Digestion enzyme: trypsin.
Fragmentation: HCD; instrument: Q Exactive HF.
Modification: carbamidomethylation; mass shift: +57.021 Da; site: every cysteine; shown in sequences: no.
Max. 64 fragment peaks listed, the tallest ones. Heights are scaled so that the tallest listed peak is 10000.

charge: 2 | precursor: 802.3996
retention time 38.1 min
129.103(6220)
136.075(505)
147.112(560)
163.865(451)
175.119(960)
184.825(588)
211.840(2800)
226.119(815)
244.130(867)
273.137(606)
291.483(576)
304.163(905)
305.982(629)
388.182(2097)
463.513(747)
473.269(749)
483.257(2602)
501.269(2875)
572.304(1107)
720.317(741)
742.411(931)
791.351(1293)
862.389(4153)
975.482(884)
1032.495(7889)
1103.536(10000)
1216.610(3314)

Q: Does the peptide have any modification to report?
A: No reportable modification.

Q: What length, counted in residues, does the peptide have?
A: 16 residues long.

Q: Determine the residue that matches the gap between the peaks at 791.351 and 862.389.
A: A gap of 71.038 fits alanine (A), residue mass 71.037.

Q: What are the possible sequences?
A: SGDKLAGLAAESAEER
Confidence in the match: 99%

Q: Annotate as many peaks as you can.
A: [(175.119, "y1"), (244.130, "internal DK"), (304.163, "y2"), (388.182, "b4"), (473.269, "a5"), (483.257, "b5-H2O"), (501.269, "b5"), (572.304, "b6"), (720.317, "y6"), (742.411, "b8"), (791.351, "y7"), (862.389, "y8"), (975.482, "y9"), (1032.495, "y10"), (1103.536, "y11"), (1216.610, "y12")]

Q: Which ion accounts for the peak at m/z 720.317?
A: For m/z 720.317, the assignment is y6: the last 6 residues (ESAEER), charge 1+.